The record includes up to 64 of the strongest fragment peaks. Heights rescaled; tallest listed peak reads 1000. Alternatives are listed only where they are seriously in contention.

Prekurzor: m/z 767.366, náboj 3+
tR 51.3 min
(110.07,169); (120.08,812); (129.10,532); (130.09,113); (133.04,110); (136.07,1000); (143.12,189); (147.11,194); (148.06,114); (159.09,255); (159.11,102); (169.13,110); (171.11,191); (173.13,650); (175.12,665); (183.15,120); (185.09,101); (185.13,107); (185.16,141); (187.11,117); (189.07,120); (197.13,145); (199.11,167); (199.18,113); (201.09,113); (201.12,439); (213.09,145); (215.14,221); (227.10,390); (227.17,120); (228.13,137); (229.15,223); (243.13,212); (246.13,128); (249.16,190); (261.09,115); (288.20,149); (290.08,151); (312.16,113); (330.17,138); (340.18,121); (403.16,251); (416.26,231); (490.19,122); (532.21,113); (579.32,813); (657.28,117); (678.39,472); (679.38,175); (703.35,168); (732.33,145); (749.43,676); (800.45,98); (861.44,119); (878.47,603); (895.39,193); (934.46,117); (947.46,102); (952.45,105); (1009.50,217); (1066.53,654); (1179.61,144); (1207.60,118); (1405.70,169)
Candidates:
- SIEC(+57.02)IEYPELGMEAVYQIR [secure]
PTMs: carbamidomethylation on C4 | Elemental formula: C101H158N24O33S2 | Calculated mass: 2299.0865 Da | Explained intensity: 67% | Cleavages seen: 15 of 18 | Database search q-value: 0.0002 | Neutral mass: 2299.076 Da
Annotated peaks: 175.12 is y1, 288.20 is y2, 416.26 is y3, 579.32 is y4, 678.39 is y5, 749.43 is y6, 878.47 is y7, 1009.50 is y8, 1066.53 is y9, 1179.61 is y10, 1405.70 is y12, 703.35 is y12 2+, 201.12 is b2, 330.17 is b3, 490.19 is b4, 732.33 is b6, 895.39 is b7, 861.44 is y7-NH3, 312.16 is b3-H2O, 173.13 is a2, 143.12 is internal LG-CO, 171.11 is internal LG, 189.07 is internal GM, 199.11 is internal PE-CO, 201.09 is internal EA, 215.14 is internal IE-CO, 227.10 is internal PE, 243.13 is internal IE, 261.09 is internal ME, 290.08 is internal EC(+57.02), 340.18 is internal PEL, 403.16 is internal IEC(+57.02), 532.21 is internal EC(+57.02)IE, 133.04 is Imm-C(cam), 136.07 is Imm-Y

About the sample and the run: Recorded for this sample: organism: human gut metagenome; material: feces (ex vivo cultured gut microbiota). Proteolysis was carried out with trypsin. Setup: Orbitrap Exploris 480, HCD.